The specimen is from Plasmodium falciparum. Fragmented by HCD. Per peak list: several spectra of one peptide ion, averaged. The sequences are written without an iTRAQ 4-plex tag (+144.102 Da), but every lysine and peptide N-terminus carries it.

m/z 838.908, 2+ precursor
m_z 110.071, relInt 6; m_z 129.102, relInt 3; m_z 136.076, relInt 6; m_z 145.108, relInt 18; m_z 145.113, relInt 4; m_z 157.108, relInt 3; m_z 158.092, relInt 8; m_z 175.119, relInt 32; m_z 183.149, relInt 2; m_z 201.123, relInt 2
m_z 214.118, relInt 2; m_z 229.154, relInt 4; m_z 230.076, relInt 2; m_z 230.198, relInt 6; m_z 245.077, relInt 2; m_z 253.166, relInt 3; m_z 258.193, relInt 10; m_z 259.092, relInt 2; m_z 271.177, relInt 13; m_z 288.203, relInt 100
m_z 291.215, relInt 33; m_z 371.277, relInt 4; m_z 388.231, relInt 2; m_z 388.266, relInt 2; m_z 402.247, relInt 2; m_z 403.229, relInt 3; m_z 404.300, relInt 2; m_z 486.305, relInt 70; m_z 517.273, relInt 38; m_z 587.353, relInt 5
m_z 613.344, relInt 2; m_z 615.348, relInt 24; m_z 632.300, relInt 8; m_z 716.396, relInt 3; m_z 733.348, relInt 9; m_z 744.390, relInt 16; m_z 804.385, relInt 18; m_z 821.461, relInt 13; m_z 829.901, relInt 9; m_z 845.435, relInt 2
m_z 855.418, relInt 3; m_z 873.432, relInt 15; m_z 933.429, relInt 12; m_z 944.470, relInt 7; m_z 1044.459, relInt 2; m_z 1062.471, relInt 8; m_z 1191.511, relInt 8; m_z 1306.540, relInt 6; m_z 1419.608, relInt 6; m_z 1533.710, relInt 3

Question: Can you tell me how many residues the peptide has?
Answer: Residue count: 13.

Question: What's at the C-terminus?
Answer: That is arginine (R).

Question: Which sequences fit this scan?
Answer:
1. LLDEEEATDNDLR [confident, 99%]

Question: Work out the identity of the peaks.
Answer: [(145.108, "tag ion"), (157.108, "y1-H2O+"), (158.092, "y1-NH3+"), (175.119, "y1+"), (230.076, "internal DN"), (230.198, "a1+"), (245.077, "internal DE"), (258.193, "b1+"), (259.092, "internal EE"), (271.177, "y2-NH3+"), (288.203, "y2+"), (371.277, "b2+"), (403.229, "y3+"), (486.305, "b3+"), (517.273, "y4+"), (587.353, "a4+"), (615.348, "b4+"), (632.300, "y5+"), (716.396, "a5+"), (733.348, "y6+"), (744.390, "b5+"), (804.385, "y7+"), (829.901, "parent-H2O++"), (845.435, "a6+"), (855.418, "b6-H2O+"), (873.432, "b6+"), (933.429, "y8+"), (944.470, "b7+"), (1044.459, "y9-H2O+"), (1062.471, "y9+"), (1191.511, "y10+"), (1306.540, "y11+")]

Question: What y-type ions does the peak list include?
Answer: y1, y2, y3, y4, y5, y6, y7, y8, y9, y10 and y11.